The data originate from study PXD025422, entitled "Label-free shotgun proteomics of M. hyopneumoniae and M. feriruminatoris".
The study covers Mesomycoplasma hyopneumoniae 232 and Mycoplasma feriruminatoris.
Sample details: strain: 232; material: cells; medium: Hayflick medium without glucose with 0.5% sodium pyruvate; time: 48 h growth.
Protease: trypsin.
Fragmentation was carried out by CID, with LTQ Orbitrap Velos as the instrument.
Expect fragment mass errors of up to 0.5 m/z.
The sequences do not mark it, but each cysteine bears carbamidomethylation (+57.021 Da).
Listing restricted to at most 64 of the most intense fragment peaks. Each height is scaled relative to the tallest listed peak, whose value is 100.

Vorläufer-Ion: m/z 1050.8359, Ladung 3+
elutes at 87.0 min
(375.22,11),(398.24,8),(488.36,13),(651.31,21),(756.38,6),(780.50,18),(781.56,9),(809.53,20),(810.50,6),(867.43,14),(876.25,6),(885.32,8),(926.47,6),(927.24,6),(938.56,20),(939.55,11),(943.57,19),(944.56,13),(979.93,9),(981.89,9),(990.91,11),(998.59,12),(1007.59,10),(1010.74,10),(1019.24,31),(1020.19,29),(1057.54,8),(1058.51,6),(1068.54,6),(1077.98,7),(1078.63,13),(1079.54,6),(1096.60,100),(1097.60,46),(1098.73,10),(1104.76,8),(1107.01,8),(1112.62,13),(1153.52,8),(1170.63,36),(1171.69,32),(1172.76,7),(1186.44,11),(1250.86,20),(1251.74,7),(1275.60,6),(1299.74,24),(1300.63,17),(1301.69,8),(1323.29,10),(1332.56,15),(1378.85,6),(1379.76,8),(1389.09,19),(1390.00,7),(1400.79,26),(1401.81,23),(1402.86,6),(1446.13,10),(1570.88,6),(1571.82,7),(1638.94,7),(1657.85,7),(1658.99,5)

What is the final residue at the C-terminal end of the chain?
Lysine, i.e. K.

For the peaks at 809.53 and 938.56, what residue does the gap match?
Peak-to-peak difference 129.03; matches glutamate (E), residue mass 129.04.

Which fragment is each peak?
{"375.22": "y3", "488.36": "y4", "651.31": "y5", "780.50": "y6", "943.57": "y7", "1057.54": "y8", "1170.63": "y9", "1299.74": "y10", "1400.79": "y11", "1570.88": "y13", "1657.85": "y14", "979.93": "y17++", "1107.01": "y20++", "809.53": "b7", "938.56": "b8", "1096.60": "b10", "1378.85": "b13", "876.25": "b17++", "990.91": "b19++", "1104.76": "b21++", "1186.44": "b22++", "1250.86": "b23++", "1332.56": "b24++", "1389.09": "b25++", "1446.13": "b26++", "1019.24": "y18-H2O++", "1007.59": "b9-H2O", "1078.63": "b10-H2O", "1323.29": "b24-H2O++", "1379.76": "b25-H2O++", "1068.54": "a10", "939.55": "b8 isotope", "944.56": "y7 isotope", "1058.51": "y8 isotope", "1097.60": "b10 isotope", "1300.63": "y10 isotope", "1401.81": "y11 isotope", "1571.82": "y13 isotope", "1658.99": "y14 isotope"}

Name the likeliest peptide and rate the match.
KYEFAGLESAPGQDSGLTELNYEYLNNK
Posterior probability: 0.99

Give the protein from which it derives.
DUF1410 domain-containing protein (mhp447, Q600K8, Mesomycoplasma hyopneumoniae), residues 881 to 908.